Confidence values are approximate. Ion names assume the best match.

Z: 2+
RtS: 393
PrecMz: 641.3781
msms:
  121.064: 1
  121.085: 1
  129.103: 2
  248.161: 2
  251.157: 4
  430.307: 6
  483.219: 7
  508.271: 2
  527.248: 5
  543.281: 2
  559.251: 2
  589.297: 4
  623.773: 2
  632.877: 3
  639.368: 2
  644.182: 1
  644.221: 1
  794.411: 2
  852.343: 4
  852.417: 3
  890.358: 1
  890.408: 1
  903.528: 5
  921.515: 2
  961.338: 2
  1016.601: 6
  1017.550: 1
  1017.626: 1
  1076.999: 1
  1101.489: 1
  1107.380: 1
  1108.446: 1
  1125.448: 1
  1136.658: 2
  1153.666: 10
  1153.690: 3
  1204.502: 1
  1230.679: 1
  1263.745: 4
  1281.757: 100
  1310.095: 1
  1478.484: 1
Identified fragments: 248.161 -> y2 +TK, 903.528 -> y8, 1016.601 -> y9 +L, 1153.666 -> y10 +H, 921.515 -> b8, 129.103 -> y1-H2O, 632.877 -> prec-NH3^2+, 1281.757 -> prec
Assignment: KHLEGIDKITK
Posterior probability: 0.90
Modified residues: none | Elemental formula: C57H100N16O17 | Calculated mass: 1280.7452 Da | Share of listed intensity explained: 63% | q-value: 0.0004 | Measured neutral mass: 1280.742 Da | Order not shown by the fragments: E4-K8, T10-K11

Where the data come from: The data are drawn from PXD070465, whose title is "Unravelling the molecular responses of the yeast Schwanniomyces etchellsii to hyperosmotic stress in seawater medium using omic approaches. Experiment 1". Schwanniomyces etchellsii was grown in freshwater-based (YPD) or seawater-based (SW-YPD) medium and sampled at different growth stages. Proteomes were compared to find molecular features behind its halotolerance. Sample conditions: organism: Schwanniomyces etchellsii; strain: CECT 11406; material: yeast cells. Digestion protease: trypsin. Acquisition was done on TripleTOF 6600+.